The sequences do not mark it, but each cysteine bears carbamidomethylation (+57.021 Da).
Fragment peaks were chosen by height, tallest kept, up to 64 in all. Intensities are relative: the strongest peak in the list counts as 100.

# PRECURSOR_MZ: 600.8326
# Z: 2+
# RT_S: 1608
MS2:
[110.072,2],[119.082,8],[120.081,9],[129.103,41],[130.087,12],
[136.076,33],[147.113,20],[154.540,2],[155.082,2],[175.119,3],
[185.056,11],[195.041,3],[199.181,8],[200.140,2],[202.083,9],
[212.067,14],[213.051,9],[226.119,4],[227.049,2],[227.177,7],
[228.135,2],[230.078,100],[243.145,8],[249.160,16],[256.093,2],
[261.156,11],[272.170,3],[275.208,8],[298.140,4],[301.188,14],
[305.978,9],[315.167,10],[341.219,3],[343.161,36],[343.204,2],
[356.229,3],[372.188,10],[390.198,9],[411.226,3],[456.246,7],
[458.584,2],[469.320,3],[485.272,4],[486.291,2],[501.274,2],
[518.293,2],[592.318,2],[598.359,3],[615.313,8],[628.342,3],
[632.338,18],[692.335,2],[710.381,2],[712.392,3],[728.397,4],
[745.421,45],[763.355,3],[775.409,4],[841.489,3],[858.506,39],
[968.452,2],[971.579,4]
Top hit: DNIILNKENK (high, 99%)
Bond coverage: 8 of 9; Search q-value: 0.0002; Protein match: Multifunctional fusion protein (gcvTPA, Q186L1); Location: 368-377; Species: Clostridioides difficile; Neutral mass: 1199.651 Da
Ion assignments:
129.10  y1-18
130.09  y1-17
147.11  y1
199.18  internal II-28
200.14  internal NI-28
202.08  a2
212.07  b2-18
213.05  b2-17
227.18  internal II
228.14  internal NI
230.08  b2
243.15  y2-18
261.16  y2
315.17  a3
341.22  internal NII
343.16  b3
356.23  internal LNK
372.19  y3-18
390.20  y3
456.25  b4
485.27  internal LNKE
518.29  y4
592.32  p-17^2+
615.31  y5-17
632.34  y5
728.40  y6-17
745.42  y6
858.51  y7

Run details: The sample was sourced from Clostridioides difficile 630. Sample details: strain: 630; material: spores; extract: total spore proteins, urea 8 M. Protein digestion was performed with trypsin. Acquired on Q Exactive HF with HCD.